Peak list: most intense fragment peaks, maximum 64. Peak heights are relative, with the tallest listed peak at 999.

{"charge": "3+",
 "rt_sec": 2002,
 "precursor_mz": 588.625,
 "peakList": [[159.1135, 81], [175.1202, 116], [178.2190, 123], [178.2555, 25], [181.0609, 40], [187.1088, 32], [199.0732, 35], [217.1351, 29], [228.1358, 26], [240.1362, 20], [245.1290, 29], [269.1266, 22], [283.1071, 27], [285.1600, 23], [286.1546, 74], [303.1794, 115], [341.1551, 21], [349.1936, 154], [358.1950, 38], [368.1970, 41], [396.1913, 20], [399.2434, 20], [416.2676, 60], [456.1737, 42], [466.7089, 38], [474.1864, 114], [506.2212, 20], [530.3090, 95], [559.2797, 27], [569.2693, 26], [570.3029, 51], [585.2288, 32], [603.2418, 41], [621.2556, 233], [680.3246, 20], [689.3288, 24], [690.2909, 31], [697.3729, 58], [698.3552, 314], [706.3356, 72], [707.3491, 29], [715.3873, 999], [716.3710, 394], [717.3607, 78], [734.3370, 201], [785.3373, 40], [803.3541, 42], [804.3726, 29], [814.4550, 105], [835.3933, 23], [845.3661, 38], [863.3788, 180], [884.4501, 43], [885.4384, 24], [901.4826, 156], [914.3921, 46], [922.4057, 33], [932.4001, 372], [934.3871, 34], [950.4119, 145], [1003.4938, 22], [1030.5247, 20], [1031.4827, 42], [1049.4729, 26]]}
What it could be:
1. FPSSSDLESVQGNIQR [very high]
Mods: none; Elemental formula: C74H118N22O28; Theoretical neutral mass: 1762.8486 Da; Explained intensity: 69%; Precursor neutral mass: 1762.853 Da
Fragment ions: 175.1202 [y1] | 303.1794 [y2] | 416.2676 [y3] | 530.3090 [y4] | 715.3873 [y6] | 358.1950 [y6++] | 814.4550 [y7] | 901.4826 [y8] | 1030.5247 [y9] | 245.1290 [b2] | 506.2212 [b5] | 621.2556 [b6] | 734.3370 [b7] | 863.3788 [b8] | 950.4119 [b9] | 1049.4729 [b10] | 286.1546 [y2-NH3] | 570.3029 [y5-NH3] | 698.3552 [y6-NH3] | 884.4501 [y8-NH3] | 603.2418 [b6-H2O] | 845.3661 [b8-H2O] | 932.4001 [b9-H2O] | 1031.4827 [b10-H2O] | 217.1351 [a2] | 159.1135 [internal-SV-CO] | 187.1088 [internal-SV] | 228.1358 [internal-VQ] | 474.1864 [internal-PSSSD]

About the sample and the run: Source organism: Pyropia haitanensis. Sample conditions: material: thalli; treatment: hydrated (control). Proteins were cut into peptides with trypsin. The instrument was Orbitrap Fusion Lumos, and the fragmentation method was HCD.